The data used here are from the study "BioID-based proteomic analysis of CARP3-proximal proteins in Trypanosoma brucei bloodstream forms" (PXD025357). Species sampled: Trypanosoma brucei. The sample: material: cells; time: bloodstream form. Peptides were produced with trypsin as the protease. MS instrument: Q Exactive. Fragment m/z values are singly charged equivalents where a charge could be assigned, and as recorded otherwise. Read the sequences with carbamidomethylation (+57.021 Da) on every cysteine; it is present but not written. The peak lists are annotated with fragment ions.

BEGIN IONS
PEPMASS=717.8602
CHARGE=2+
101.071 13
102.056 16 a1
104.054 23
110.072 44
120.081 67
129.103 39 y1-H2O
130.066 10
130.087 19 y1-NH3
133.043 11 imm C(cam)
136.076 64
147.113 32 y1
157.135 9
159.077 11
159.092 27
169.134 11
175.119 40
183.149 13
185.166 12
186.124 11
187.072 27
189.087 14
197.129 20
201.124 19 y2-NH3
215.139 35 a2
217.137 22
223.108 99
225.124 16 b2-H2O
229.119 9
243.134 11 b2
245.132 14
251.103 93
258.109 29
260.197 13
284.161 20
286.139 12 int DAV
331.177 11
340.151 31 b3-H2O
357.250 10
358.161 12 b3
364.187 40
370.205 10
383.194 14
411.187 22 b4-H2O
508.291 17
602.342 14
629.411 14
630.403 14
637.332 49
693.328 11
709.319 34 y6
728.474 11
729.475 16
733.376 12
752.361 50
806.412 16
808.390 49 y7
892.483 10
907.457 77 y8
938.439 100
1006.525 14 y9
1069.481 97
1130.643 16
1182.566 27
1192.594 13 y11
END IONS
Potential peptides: {"ELDAVVVTCETAK": 0.99}
Modified residues: only the fixed ones
Chemical formula: C60H103N15O23S
Mass error: -0.9 ppm
Backbone bonds with an ion: 7 of 12
Protein's organism: Trypanosoma brucei
Precursor neutral mass: 1433.706 Da
Stretches of unproven order: E1-L2, T8-A12